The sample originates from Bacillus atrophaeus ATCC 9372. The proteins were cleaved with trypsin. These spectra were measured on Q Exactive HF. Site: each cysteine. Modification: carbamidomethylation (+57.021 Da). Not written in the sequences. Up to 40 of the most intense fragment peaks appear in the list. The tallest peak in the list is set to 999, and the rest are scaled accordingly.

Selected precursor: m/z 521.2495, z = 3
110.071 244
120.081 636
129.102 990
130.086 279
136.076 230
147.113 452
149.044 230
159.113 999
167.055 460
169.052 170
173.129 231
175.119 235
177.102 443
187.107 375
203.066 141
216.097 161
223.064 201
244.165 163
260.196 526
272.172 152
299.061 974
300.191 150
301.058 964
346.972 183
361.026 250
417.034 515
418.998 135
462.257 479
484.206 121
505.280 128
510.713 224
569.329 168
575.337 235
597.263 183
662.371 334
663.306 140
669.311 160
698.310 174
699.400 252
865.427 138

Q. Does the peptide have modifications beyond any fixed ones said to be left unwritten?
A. No, there is none to report.

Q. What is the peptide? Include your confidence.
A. TGTHSVDSDSLSDIK, probability 0.99

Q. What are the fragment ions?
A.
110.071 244 Imm-H
120.081 636 unassigned
129.102 990 y1-H2O
130.086 279 y1-NH3
136.076 230 unassigned
147.113 452 y1
149.044 230 unassigned
159.113 999 unassigned
167.055 460 unassigned
169.052 170 unassigned
173.129 231 unassigned
175.119 235 unassigned
177.102 443 unassigned
187.107 375 unassigned
203.066 141 unassigned
216.097 161 unassigned
223.064 201 unassigned
244.165 163 unassigned
260.196 526 y2
272.172 152 unassigned
299.061 974 unassigned
300.191 150 unassigned
301.058 964 unassigned
346.972 183 unassigned
361.026 250 unassigned
417.034 515 unassigned
418.998 135 unassigned
462.257 479 y4
484.206 121 unassigned
505.280 128 unassigned
510.713 224 unassigned
569.329 168 unassigned
575.337 235 y5
597.263 183 unassigned
662.371 334 y6
663.306 140 unassigned
669.311 160 unassigned
698.310 174 b7
699.400 252 unassigned
865.427 138 unassigned

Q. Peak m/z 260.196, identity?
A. The m/z 260.196 peak is y2, meaning the last 2 residues (IK), charge 1+.